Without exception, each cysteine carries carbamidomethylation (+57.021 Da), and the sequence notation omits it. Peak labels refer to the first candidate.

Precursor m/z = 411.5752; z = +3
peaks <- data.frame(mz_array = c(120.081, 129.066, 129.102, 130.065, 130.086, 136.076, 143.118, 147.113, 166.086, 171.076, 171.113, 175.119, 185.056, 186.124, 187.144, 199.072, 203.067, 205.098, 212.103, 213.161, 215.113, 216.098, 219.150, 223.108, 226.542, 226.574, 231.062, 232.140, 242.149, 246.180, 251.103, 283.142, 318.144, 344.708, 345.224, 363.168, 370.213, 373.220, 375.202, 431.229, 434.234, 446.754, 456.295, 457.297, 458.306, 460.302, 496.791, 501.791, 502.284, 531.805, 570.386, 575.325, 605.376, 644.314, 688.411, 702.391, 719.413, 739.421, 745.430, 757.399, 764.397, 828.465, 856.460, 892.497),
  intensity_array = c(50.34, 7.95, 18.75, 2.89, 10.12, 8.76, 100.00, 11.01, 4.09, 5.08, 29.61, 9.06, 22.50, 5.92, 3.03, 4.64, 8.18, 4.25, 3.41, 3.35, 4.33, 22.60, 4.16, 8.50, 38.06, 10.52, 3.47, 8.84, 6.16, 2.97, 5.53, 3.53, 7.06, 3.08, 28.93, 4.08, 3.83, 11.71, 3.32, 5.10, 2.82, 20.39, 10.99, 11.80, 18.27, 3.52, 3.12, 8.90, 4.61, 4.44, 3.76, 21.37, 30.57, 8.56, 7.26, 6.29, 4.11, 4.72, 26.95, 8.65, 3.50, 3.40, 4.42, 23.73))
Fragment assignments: y1 = 147.113 | y5 = 575.325 | y6 = 688.411 | y6 2+ = 344.708 | y7 = 745.430 | y7 2+ = 373.220 | y8 = 892.497 | y8 2+ = 446.754 | y10 2+ = 531.805 | b2 = 171.113 | b3 = 242.149 | y1-H2O = 129.102 | y1-NH3 = 130.086 | a2 = 143.118 | int. FG = 205.098 | int. NT = 216.098 | int. AVFG = 375.202 | F immonium = 120.081
Top hit: GIAVFGLGNTRK [0.99]
Modifications: none
Formula: C55H93N17O15
Calculated monoisotopic mass: 1231.7037 Da
Mass error: +0.1 ppm
Cleavages seen: 7 of 11
Protein: Hydrogenase, Fe-only (Ferpe_0862, H9UBT3)
Position in protein: 456-467
Protein's organism: Fervidobacterium pennivorans
Precursor neutral mass: 1231.704 Da

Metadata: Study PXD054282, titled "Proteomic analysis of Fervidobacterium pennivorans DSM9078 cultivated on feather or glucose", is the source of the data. The analysed material came from Fervidobacterium pennivorans DSM 9078. Recorded for this sample: strain: DSM 9078; genome: CP003260. Proteins were proteolysed with trypsin. Note that the instrument was Orbitrap Exploris 480.